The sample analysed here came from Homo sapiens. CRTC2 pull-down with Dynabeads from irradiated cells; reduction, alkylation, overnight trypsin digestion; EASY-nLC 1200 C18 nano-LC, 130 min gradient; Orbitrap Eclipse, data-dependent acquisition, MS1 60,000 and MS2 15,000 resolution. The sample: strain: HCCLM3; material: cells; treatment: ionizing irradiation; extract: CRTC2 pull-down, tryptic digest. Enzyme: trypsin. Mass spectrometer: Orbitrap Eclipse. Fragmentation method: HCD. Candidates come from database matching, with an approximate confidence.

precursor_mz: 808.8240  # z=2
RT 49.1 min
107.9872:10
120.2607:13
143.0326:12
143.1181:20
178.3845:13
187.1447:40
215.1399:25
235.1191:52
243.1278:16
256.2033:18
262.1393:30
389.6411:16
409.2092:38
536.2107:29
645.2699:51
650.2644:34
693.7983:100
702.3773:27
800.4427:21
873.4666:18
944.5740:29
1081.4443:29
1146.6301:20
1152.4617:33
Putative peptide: DDPHAC[+119.0041]YSTVFDK
Chance of being right: 85%
Competing matches: none of these (15%)
Modified residues: cysteinylation on C6
Elemental formula: C68H97N17O25S2
Mass error: +3.2 ppm
Backbone bonds with an ion: 6 of 12
Species: Bos taurus
Observed mass: 1615.633 Da
Peak identities: 693.7983 = y_11++; 235.1191 = internal PH; 645.2699 = y_10++; 409.2092 = y_3; 1152.4617 = y_9; 262.1393 = y_2; 1081.4443 = y_8; 536.2107 = b_5